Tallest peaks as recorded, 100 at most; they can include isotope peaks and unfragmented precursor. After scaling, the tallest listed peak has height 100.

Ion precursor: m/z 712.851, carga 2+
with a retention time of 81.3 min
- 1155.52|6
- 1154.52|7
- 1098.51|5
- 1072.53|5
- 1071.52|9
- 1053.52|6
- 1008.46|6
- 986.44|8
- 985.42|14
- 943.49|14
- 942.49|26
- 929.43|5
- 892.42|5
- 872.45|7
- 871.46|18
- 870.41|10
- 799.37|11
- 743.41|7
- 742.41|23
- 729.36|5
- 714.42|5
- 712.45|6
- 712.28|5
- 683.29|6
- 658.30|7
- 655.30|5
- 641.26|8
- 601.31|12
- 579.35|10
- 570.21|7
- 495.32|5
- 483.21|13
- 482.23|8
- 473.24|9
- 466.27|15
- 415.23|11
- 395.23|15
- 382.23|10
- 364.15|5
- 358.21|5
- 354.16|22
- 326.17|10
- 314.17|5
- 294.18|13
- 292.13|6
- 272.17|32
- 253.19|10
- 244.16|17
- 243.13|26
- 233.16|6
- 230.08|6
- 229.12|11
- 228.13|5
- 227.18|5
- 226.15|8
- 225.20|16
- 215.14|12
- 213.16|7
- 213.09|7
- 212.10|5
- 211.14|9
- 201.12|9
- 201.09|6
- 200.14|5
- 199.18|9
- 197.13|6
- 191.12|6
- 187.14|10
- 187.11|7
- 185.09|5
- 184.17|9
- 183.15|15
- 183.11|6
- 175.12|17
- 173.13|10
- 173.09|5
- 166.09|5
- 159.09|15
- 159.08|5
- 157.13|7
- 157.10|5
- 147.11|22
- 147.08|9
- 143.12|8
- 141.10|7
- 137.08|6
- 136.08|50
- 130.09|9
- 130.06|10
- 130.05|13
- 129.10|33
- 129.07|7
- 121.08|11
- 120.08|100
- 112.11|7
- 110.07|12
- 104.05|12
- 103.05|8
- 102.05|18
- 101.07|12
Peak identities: y1 +K = 147.11; y2 +F = 294.18; y3 +T = 395.23; y4 +A = 466.27; y5 +L = 579.35; y6 +Y = 742.41; y7 +E = 871.46; y8 +A = 942.49; y9 +E = 1071.52; b3 +(pyro)-QEL = 354.16; b4 +E = 483.21; b6 +AE = 683.29; y1-H2O = 129.10; y1-NH3 = 130.09; y9-H2O = 1053.52; a2 = 213.09; a3 = 326.17; int LEA = 314.17; int AEY = 364.15; imm. Q = 101.07; imm. E = 102.05; imm. F = 120.08; imm. Y = 136.08; imm. F 13C = 121.08; imm. Y 13C = 137.08; y6 13C = 743.41; y7 13C = 872.45; y8 13C = 943.49; y9 13C = 1072.53
Top hit: (pyro)-QELEAEYLATFK [0.99]
Modifications: cyclisation to pyroglutamate on the N-terminus
Matched intensity: 44%
Backbone bonds with an ion: 9 of 11
Observed mass: 1423.687 Da
Order not shown by the fragments: Q1-L3

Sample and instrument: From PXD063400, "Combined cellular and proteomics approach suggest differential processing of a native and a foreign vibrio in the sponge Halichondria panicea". Proteins were subjected to digestion with trypsin. The spectra come from Q Exactive Plus, and fragmentation was by HCD.